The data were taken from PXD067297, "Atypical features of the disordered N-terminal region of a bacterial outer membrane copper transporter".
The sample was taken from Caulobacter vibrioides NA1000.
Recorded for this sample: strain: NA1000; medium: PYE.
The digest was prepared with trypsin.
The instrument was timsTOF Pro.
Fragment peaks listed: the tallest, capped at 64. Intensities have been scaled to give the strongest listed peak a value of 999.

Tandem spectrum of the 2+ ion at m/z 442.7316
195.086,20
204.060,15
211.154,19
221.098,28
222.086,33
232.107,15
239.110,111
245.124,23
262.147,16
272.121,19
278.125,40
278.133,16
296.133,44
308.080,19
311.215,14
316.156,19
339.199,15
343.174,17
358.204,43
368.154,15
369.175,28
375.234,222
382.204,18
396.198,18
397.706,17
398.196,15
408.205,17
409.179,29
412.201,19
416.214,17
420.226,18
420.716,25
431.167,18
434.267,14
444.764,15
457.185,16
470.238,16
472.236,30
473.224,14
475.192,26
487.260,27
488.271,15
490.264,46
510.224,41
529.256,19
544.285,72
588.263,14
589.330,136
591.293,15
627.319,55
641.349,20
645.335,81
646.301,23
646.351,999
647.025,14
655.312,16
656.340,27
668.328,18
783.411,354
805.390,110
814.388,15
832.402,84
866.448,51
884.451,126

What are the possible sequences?
THGVDLSR
Match probability: 99%

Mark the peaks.
262.15 [y_2]; 375.23 [y_3]; 490.26 [y_4]; 589.33 [y_5]; 646.35 [y_6]; 783.41 [y_7]; 239.11 [b_2]; 296.13 [b_3]; 510.22 [b_5]; 245.12 [y_2-NH3]; 358.20 [y_3-NH3]; 278.13 [b_3-H2O]; 884.45 [p]; 195.09 [int HG]; 272.12 [int GVD]; 409.18 [int HGVD]

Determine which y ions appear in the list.
y2, y3, y4, y5, y6 and y7.

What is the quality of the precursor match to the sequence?
By calculation the m/z is 442.7329, which means an error of -2.9 ppm.